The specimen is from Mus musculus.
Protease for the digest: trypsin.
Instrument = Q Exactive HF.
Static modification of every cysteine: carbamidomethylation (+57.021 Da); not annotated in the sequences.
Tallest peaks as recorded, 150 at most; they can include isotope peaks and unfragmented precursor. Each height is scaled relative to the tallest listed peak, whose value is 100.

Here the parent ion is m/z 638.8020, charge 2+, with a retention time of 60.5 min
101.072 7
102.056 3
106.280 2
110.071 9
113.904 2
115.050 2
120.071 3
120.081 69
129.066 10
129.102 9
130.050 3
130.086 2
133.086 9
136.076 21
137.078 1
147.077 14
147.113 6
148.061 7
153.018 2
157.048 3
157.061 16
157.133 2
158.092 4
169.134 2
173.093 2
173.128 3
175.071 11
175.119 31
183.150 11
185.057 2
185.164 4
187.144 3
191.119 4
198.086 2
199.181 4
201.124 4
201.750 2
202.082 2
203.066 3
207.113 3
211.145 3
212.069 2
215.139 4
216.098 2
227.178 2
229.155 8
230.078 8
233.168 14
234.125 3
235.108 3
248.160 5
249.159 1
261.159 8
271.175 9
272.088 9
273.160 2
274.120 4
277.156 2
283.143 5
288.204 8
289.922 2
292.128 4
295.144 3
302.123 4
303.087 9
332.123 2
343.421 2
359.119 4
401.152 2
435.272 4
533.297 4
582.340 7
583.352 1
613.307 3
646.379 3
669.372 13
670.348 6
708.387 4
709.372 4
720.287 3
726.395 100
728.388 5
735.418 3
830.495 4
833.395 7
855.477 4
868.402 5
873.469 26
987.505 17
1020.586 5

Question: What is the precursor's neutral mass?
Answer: That works out to 1275.589 Da: (m/z − 1.00728) × 2.

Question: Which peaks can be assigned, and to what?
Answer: 726.395 = y6; 120.081 = imm. F; 175.119 = y1; 873.469 = y7; 987.505 = y8; 157.061 = b2-H2O; 147.077 = a2; 669.372 = y5; 175.071 = b2; 272.088 = b3-H2O; 271.175 = y2-NH3; 230.078 = internal DN; 261.159 = internal FL; 288.204 = y2; 582.340 = y4; 709.372 = y6-NH3; 708.387 = y6-H2O; 435.272 = y3; 274.120 = internal FGS-H2O; 292.128 = internal FGS; 158.092 = y1-NH3; 203.066 = internal SD; 235.108 = internal SF; 295.144 = internal FF; 207.113 = internal SF-CO; 185.057 = internal SD-H2O; 202.082 = internal DN-CO

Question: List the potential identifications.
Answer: SSDNFGSFFLR
Confidence: 99%

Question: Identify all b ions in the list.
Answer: b2.

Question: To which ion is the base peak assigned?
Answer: At m/z 726.395: y6, corresponding to the last 6 residues (GSFFLR), charge 1+.